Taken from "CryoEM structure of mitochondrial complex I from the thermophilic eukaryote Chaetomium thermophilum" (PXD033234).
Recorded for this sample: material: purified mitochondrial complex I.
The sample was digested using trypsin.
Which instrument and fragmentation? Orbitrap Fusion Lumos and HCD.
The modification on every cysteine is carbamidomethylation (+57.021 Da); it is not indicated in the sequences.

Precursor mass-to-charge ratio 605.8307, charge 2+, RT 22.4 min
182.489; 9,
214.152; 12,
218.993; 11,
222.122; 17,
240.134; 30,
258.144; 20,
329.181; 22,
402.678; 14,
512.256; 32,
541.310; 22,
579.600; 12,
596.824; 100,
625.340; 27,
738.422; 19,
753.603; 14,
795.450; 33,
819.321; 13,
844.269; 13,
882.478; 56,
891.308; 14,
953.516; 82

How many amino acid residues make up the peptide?
The peptide has 11 residues.

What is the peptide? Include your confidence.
{"EKASGLIHEAR": "very strong"}

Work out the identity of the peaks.
b2-H2O 240.134; b2 258.144; b3 329.181; y4 512.256; y10++ 541.310; precursor-H2O++ 596.824; y5 625.340; y6 738.422; y7 795.450; y8 882.478; y9 953.516

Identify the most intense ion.
m/z 596.824, ion precursor-H2O++, the whole peptide after loss of water.

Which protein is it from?
MICOS complex subunit MIC12 (CTHT_0051960, G0SDJ0, Chaetomium thermophilum), residues 247 to 257.

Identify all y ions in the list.
y4, y5, y6, y7, y8, y9 and y10.